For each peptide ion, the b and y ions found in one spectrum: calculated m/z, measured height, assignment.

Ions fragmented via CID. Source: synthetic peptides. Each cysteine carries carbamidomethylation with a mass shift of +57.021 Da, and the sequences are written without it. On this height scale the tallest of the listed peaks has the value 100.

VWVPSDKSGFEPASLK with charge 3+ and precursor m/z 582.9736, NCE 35
258.163 6 (y(5)²⁺), 260.197 1 (y(2)), 286.155 33 (b(2)), 322.684 1 (y(6)²⁺), 347.229 1 (y(3)), 385.223 18 (b(3)),
396.219 1 (y(7)²⁺), 418.266 1 (y(4)), 424.729 1 (y(8)²⁺), 450.235 1 (b(8)²⁺), 468.245 1 (y(9)²⁺), 478.745 1 (b(9)²⁺),
482.276 1 (b(4)), 515.319 3 (y(5)), 532.293 1 (y(10)²⁺), 552.280 1 (b(10)²⁺), 569.308 1 (b(5)), 589.806 1 (y(11)²⁺),
616.801 1 (b(11)²⁺), 633.322 1 (y(12)²⁺), 644.361 1 (y(6)), 665.327 1 (b(12)²⁺), 681.849 100 (y(13)²⁺), 684.335 1 (b(6)),
700.846 1 (b(13)²⁺), 731.383 74 (y(14)²⁺), 744.362 1 (b(14)²⁺), 791.430 1 (y(7)), 800.904 1 (b(15)²⁺), 812.430 1 (b(7)),
824.422 5 (y(15)²⁺), 848.451 1 (y(8)), 899.462 1 (b(8)), 935.483 1 (y(9)), 956.484 1 (b(9)), 1063.578 1 (y(10)),
1103.552 1 (b(10)), 1178.605 1 (y(11)), 1232.595 1 (b(11)), 1265.637 1 (y(12))

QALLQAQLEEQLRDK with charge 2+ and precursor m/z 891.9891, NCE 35
262.140 2 (y(2)), 313.187 17 (b(3)), 418.241 21 (y(3)), 426.271 9 (b(4)), 459.238 1 (y(7)²⁺), 531.325 22 (y(4)),
554.330 12 (b(5)), 579.809 2 (y(9)²⁺), 615.328 5 (y(10)²⁺), 625.367 15 (b(6)), 659.383 32 (y(5)), 679.357 15 (y(11)²⁺),
735.899 52 (y(12)²⁺), 753.425 11 (b(7)), 761.423 14 (b(13)²⁺), 788.426 64 (y(6)), 792.441 68 (y(13)²⁺), 818.936 65 (b(14)²⁺),
827.960 34 (y(14)²⁺), 866.509 13 (b(8)), 917.469 51 (y(7)), 995.552 14 (b(9)), 1030.553 54 (y(8)), 1124.595 18 (b(10)),
1158.611 51 (y(9)), 1229.648 100 (y(10)), 1252.653 10 (b(11)), 1357.707 49 (y(11)), 1365.737 17 (b(12)), 1470.791 22 (y(12)),
1521.838 9 (b(13)), 1583.875 5 (y(13)), 1636.865 14 (b(14)), 1654.912 3 (y(14))

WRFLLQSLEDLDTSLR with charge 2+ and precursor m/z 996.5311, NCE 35
288.203 1 (y(2)), 343.188 3 (b(2)), 375.235 2 (y(3)), 476.283 71 (y(4)), 490.256 1 (b(3)), 531.277 1 (y(9)²⁺),
587.324 1 (b(9)²⁺), 591.310 4 (y(5)), 603.340 3 (b(4)), 695.365 1 (y(12)²⁺), 701.380 1 (b(11)²⁺), 704.394 76 (y(6)),
716.424 5 (b(5)), 751.907 2 (y(13)²⁺), 809.417 3 (b(13)²⁺), 819.421 17 (y(7)), 825.441 4 (y(14)²⁺), 844.483 9 (b(6)),
852.933 35 (b(14)²⁺), 903.491 9 (y(15)²⁺), 909.475 3 (b(15)²⁺), 931.515 7 (b(7)), 948.463 8 (y(8)), 1044.599 5 (b(8)),
1061.547 5 (y(9)), 1148.579 11 (y(10)), 1173.641 17 (b(9)), 1276.638 5 (y(11)), 1288.668 100 (b(10)), 1389.722 8 (y(12)),
1401.753 5 (b(11)), 1502.806 5 (y(13)), 1516.779 79 (b(12)), 1617.827 2 (b(13)), 1649.875 11 (y(14)), 1704.859 1 (b(14)),
1817.943 4 (b(15))

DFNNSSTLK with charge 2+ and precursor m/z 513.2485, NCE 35
147.113 1 (y(1)), 260.197 4 (y(2)), 263.103 24 (b(2)), 268.158 1 (y(5)²⁺), 361.245 6 (y(3)), 377.146 5 (b(3)),
382.201 4 (y(7)²⁺), 448.277 13 (y(4)), 455.735 7 (y(8)²⁺), 491.188 13 (b(4)), 535.309 22 (y(5)), 578.221 7 (b(5)),
649.352 23 (y(6)), 665.253 1 (b(6)), 763.394 100 (y(7)), 766.300 2 (b(7)), 879.384 7 (b(8)), 910.463 1 (y(8))

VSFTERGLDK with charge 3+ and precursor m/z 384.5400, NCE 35
147.113 1 (y(1)), 187.108 17 (b(2)), 188.116 1 (y(3)²⁺), 262.140 1 (y(2)), 294.677 1 (y(5)²⁺), 334.176 1 (b(3)),
359.198 2 (y(6)²⁺), 360.687 1 (b(6)²⁺), 375.224 1 (y(3)), 389.198 1 (b(7)²⁺), 409.722 6 (y(7)²⁺), 432.245 1 (y(4)),
435.224 1 (b(4)), 445.740 1 (b(8)²⁺), 483.256 79 (y(8)²⁺), 503.254 2 (b(9)²⁺), 526.772 100 (y(9)²⁺), 564.266 1 (b(5)),
588.346 1 (y(5)), 717.389 1 (y(6)), 720.367 1 (b(6)), 777.389 1 (b(7))

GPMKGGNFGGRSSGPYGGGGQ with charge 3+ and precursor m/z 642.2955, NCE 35
204.098 4 (y(2)), 236.123 1 (b(5)²⁺), 261.119 3 (y(3)), 286.122 1 (b(3)), 318.141 4 (y(4)), 375.162 16 (y(5)),
395.189 1 (b(8)²⁺), 414.217 1 (b(4)), 423.700 1 (b(9)²⁺), 471.238 1 (b(5)), 511.736 1 (y(11)²⁺), 528.260 1 (b(6)),
530.261 6 (b(11)²⁺), 538.226 2 (y(6)), 540.247 2 (y(12)²⁺), 568.758 4 (y(13)²⁺), 573.777 12 (b(12)²⁺), 617.293 22 (b(13)²⁺),
635.278 3 (y(7)), 642.292 1 (y(14)²⁺), 642.303 1 (b(7)), 645.804 1 (b(14)²⁺), 692.300 8 (y(8)), 694.330 5 (b(15)²⁺),
699.313 1 (y(15)²⁺), 756.335 2 (y(17)²⁺), 775.862 67 (b(16)²⁺), 779.332 4 (y(9)), 789.371 2 (b(8)), 804.373 50 (b(17)²⁺),
820.382 2 (y(18)²⁺), 832.884 47 (b(18)²⁺), 846.393 1 (b(9)), 861.394 71 (b(19)²⁺), 866.364 3 (y(10)), 885.902 2 (y(19)²⁺),
889.905 100 (b(20)²⁺), 903.414 1 (b(10)), 934.429 1 (y(20)²⁺), 1022.465 1 (y(11)), 1059.515 1 (b(11)), 1079.486 1 (y(12)),
1136.508 1 (y(13)), 1146.547 1 (b(12)), 1233.579 1 (b(13)), 1290.601 1 (b(14)), 1511.662 1 (y(17)), 1607.738 1 (b(17))

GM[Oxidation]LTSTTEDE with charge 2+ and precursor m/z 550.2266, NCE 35
205.064 6 (b(2)), 263.087 22 (y(2)), 318.148 13 (b(3)), 392.130 11 (y(3)), 419.196 74 (b(4)), 493.178 65 (y(4)),
506.228 33 (b(5)), 594.225 51 (y(5)), 607.276 55 (b(6)), 681.257 100 (y(6)), 708.323 14 (b(7)), 782.305 32 (y(7)),
837.366 35 (b(8)), 895.389 1 (y(8)), 952.393 41 (b(9))

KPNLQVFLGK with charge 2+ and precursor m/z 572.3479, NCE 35
204.134 9 (y(2)), 226.155 4 (b(2)), 282.181 1 (y(5)²⁺), 291.174 1 (b(5)²⁺), 317.218 8 (y(3)), 340.198 1 (b(3)),
340.708 1 (b(6)²⁺), 346.211 1 (y(6)²⁺), 402.753 1 (y(7)²⁺), 414.242 1 (b(7)²⁺), 453.282 3 (b(4)), 459.774 1 (y(8)²⁺),
464.287 9 (y(4)), 508.300 29 (y(9)²⁺), 563.355 100 (y(5)), 581.341 1 (b(5)), 680.409 9 (b(6)), 691.414 6 (y(6)),
804.498 9 (y(7)), 827.477 14 (b(7)), 918.541 14 (y(8)), 940.561 22 (b(8)), 997.583 10 (b(9)), 1015.594 37 (y(9))

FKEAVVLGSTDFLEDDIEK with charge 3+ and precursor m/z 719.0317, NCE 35
203.110 1 (b(3)²⁺), 238.629 1 (b(4)²⁺), 276.155 9 (y(2)), 276.171 9 (b(2)), 288.163 2 (b(5)²⁺), 337.697 4 (b(6)²⁺),
389.239 9 (y(3)), 394.239 6 (b(7)²⁺), 405.213 8 (b(3)), 422.750 4 (b(8)²⁺), 431.214 13 (y(7)²⁺), 466.266 2 (b(9)²⁺),
476.250 13 (b(4)), 504.266 23 (y(4)), 504.748 23 (y(8)²⁺), 562.261 11 (y(9)²⁺), 574.303 42 (b(11)²⁺), 575.319 36 (b(5)),
612.785 16 (y(10)²⁺), 619.293 59 (y(5)), 647.838 20 (b(12)²⁺), 656.301 20 (y(11)²⁺), 674.387 49 (b(6)), 684.812 29 (y(12)²⁺),
704.380 57 (b(13)²⁺), 741.354 46 (y(13)²⁺), 748.336 100 (y(6)), 768.901 15 (b(14)²⁺), 787.471 40 (b(7)), 790.888 26 (y(14)²⁺),
826.414 16 (b(15)²⁺), 844.493 19 (b(8)), 861.420 78 (y(7)), 875.941 10 (y(16)²⁺), 931.525 14 (b(9)), 940.462 30 (y(17)²⁺),
940.470 30 (b(17)²⁺), 1004.510 20 (y(18)²⁺), 1004.991 20 (b(18)²⁺), 1008.488 41 (y(8)), 1032.572 10 (b(10)), 1123.515 27 (y(9)),
1147.599 10 (b(11)), 1224.563 13 (y(10)), 1294.668 6 (b(12)), 1311.595 2 (y(11)), 1368.617 5 (y(12)), 1407.752 1 (b(13)),
1481.701 1 (y(13)), 1536.794 1 (b(14))